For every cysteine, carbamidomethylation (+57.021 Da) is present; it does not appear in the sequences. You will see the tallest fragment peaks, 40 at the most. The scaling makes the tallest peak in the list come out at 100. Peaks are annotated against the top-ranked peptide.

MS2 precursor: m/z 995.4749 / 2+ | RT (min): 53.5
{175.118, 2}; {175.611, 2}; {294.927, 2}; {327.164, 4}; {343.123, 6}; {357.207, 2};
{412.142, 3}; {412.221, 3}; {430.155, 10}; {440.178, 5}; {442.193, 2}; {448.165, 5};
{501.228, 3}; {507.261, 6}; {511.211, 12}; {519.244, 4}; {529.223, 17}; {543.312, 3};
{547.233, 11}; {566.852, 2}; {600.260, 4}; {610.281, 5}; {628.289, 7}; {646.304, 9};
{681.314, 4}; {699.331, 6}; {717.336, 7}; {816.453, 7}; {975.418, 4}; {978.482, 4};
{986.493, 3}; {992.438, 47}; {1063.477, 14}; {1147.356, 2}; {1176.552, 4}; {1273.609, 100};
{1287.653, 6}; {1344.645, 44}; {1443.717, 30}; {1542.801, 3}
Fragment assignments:
- y12, 1273.609
- y9, 992.438
- y13, 1344.645
- y14, 1443.717
- b6-H2O, 529.223
- y10, 1063.477
- b6, 547.233
- b5-H2O, 430.155
- b7, 646.304
- b7-H2O, 628.289
- b8, 717.336
- b8-H2O, 699.331
- y4, 507.261
- b4-H2O, 343.123
- b5, 448.165
- y9-NH3, 975.418
- y11, 1176.552
- y15, 1542.801
- y1, 175.118
Rank 1: SDSASVVAPLAPGSEDNFAR
Match confidence: fairly confident, 90%
Next best: none
Mods: none
Precursor error: -4.4 ppm
Matched intensity: 80%
Bonds covered: 9 of 19
Protein's organism: Homo sapiens
Measured neutral mass: 1988.935 Da

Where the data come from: The sample derives from Homo sapiens. Note that fragmentation was by HCD.